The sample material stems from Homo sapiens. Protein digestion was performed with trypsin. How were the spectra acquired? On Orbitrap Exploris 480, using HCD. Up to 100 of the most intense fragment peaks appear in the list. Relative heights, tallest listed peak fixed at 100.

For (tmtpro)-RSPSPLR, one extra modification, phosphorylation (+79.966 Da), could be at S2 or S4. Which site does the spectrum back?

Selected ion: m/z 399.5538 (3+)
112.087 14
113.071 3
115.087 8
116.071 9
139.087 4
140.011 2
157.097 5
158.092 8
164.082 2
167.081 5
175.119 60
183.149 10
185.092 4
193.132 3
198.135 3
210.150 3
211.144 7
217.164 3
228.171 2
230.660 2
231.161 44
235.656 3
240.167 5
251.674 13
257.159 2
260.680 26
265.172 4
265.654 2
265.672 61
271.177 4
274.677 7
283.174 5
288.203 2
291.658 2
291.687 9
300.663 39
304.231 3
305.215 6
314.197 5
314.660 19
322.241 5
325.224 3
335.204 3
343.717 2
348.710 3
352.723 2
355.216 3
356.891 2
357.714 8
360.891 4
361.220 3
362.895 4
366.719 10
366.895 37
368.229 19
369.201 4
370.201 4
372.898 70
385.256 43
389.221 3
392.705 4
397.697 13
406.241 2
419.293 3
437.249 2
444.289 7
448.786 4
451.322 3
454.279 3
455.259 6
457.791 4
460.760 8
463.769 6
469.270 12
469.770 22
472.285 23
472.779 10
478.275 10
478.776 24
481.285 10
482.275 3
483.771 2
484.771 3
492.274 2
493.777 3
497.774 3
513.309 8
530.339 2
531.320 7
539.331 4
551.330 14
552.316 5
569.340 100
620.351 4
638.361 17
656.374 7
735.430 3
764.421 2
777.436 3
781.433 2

S2, not S4, is consistent with b2++ at 314.660, y4+ at 472.285 and y5+ at 569.340. Answer: S2 ((tmtpro)-RS(ph)PSPLR).

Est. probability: 0.95
Other contenders: (tmtpro)-RS(ph)PSPIR, 0.05
Fragment ions under the best match: {"112.087": "imm(R-NH3)", "157.097": "internal PS-CO", "158.092": "y1-NH3+", "167.081": "internal PS-H2O", "175.119": "y1+", "183.149": "internal PL-CO", "185.092": "internal PS", "193.132": "y3++", "211.144": "internal PL", "231.161": "b1++", "265.672": "b2-H3PO4++", "271.177": "y2-NH3+", "288.203": "y2+", "305.215": "tag ion", "314.197": "b3-H3PO4++", "314.660": "b2++", "357.714": "b4-H3PO4++", "366.895": "parent-H3PO4+++", "368.229": "y3-NH3+", "385.256": "y3+", "397.697": "b4-H2O++", "406.241": "b5-H3PO4++", "454.279": "y4-H2O+", "455.259": "y4-NH3+", "472.285": "y4+", "530.339": "b2-H3PO4+", "551.330": "y5-H2O+", "552.316": "y5-NH3+", "569.340": "y5+", "638.361": "y6-H3PO4+"}